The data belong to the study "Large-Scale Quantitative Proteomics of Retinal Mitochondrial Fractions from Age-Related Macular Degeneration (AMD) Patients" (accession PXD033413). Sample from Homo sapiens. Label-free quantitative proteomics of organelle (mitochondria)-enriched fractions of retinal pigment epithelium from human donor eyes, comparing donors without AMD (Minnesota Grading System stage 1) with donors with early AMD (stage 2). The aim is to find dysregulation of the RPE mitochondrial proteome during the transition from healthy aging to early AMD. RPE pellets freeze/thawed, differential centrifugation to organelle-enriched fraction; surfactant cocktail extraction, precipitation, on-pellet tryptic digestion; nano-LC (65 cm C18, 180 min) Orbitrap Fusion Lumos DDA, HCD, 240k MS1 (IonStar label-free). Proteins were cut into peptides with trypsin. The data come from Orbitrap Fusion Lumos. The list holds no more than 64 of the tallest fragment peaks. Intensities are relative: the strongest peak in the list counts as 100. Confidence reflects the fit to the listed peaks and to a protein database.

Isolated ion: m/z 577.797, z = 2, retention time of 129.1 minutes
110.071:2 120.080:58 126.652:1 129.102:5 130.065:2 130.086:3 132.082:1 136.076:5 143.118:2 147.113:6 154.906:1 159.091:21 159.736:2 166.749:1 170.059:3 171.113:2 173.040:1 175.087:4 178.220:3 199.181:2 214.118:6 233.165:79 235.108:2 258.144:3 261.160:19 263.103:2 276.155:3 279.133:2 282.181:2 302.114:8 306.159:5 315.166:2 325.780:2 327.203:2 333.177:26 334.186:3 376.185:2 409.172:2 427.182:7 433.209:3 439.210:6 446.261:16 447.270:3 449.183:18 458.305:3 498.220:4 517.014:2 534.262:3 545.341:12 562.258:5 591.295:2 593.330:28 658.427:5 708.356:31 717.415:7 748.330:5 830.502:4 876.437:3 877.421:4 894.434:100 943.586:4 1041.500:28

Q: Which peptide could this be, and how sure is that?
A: IFWDFLGEK
P(correct): 99%
Alternative assignments: none

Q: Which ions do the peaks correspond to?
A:
| m/z | ion |
|---|---|
| 120.080 | Imm-F |
| 129.102 | y1-H2O |
| 130.086 | y1-NH3 |
| 143.118 | internal-LG-CO |
| 147.113 | y1 |
| 159.091 | Imm-W |
| 171.113 | internal-LG |
| 233.165 | a2 |
| 235.108 | internal-DF-CO |
| 258.144 | y2-H2O |
| 261.160 | b2 |
| 263.103 | internal-DF |
| 276.155 | y2 |
| 302.114 | internal-WD |
| 315.166 | y3-H2O |
| 333.177 | y3 |
| 376.185 | internal-DFL |
| 433.209 | internal-DFLG |
| 439.210 | y7-NH3^2+ |
| 446.261 | y4 |
| 449.183 | internal-FWD |
| 593.330 | y5 |
| 708.356 | y6 |
| 894.434 | y7 |
| 1041.500 | y8 |

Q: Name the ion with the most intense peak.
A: Peak at m/z 894.434, assigned y7: the last 7 residues (WDFLGEK), charge 1+.

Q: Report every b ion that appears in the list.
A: b2.

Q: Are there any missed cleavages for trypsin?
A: Missed cleavages: none.